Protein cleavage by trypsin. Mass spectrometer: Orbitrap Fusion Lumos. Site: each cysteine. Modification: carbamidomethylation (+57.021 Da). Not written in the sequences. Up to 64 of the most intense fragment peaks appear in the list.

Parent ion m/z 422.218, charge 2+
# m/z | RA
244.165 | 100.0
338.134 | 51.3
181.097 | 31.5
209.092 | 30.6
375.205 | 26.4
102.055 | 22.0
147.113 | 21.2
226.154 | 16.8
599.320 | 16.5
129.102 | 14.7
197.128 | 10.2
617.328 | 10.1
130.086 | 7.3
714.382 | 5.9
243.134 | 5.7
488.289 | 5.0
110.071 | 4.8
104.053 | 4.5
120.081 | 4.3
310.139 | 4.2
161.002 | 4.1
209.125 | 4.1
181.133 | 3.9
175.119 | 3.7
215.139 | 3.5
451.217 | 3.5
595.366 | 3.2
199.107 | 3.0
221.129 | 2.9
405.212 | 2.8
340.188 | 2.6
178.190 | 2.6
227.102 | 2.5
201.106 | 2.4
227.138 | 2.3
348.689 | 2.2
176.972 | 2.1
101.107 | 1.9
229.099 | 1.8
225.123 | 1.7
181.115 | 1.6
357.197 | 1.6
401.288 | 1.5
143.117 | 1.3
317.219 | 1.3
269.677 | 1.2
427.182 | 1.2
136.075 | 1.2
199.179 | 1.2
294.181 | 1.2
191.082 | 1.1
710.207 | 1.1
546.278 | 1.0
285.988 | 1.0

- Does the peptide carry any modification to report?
  No reportable modification.

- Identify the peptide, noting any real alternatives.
  - EPELMPK: 0.99

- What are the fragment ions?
  101.11: imm. K
102.06: a(1)
104.05: imm. M
129.10: y(1)-H2O
130.09: y(1)-NH3
147.11: y(1)
199.11: a(2)
201.11: internal MP-CO
209.09: b(2)-H2O
215.14: internal EL-CO
225.12: internal EL-H2O
226.15: y(2)-H2O
227.10: b(2)
227.14: y(2)-NH3
229.10: internal MP
243.13: internal EL
244.17: y(2)
338.13: b(3)-H2O
340.19: internal PEL
348.69: y(6)-H2O^2
357.20: y(3)-H2O
375.21: y(3)
451.22: b(4)-H2O
488.29: y(4)
599.32: y(5)-H2O
617.33: y(5)
714.38: y(6)

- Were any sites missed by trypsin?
  No, none.

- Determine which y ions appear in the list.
  y1, y2, y3, y4, y5 and y6.